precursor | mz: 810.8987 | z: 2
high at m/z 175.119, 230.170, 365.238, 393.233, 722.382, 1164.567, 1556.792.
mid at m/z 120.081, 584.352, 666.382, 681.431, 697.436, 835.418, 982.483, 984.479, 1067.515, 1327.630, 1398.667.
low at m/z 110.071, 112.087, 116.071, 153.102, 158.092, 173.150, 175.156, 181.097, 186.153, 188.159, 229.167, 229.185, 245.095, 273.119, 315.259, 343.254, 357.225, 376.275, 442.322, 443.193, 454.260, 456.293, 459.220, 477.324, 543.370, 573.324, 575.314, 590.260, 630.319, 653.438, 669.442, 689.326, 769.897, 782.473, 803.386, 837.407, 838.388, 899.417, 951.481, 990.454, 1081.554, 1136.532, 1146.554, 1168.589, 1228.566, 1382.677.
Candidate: (tmt)-YPM(ox)FDFVSVDR
Assignment confidence: 99%
Elemental formula: C72[13C]4H110N15[15N]O21S | Backbone bonds with an ion: 6 of 10 | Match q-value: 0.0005 | Observed mass: 1619.783 Da
Assignments: imm(R-17) at 112.087 | imm(F) at 120.081 | y1-17 at 158.092 | y1 at 175.119 | cleaved tag at 230.170 | y2-17 at 273.119 | a1 at 365.238 | b1 at 393.233 | y4-17 at 459.220 | b3-64 at 573.324 | y5 at 575.314 | y6 at 722.382 | b5-64 at 835.418 | y7 at 837.407 | b5 at 899.417 | b6-64 at 982.483 | y8 at 984.479 | y9-64 at 1067.515 | b7-64 at 1081.554 | y10-64 at 1164.567 | b8-64 at 1168.589 | y10 at 1228.566 | b10-64 at 1382.677

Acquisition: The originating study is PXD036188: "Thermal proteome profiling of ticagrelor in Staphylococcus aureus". Derived from Staphylococcus aureus. Recorded for this sample: tmt mix: ticagrelor doses and temperatures (2D thermal proteome profiling). The proteins had been digested by trypsin. Data acquired on Q Exactive.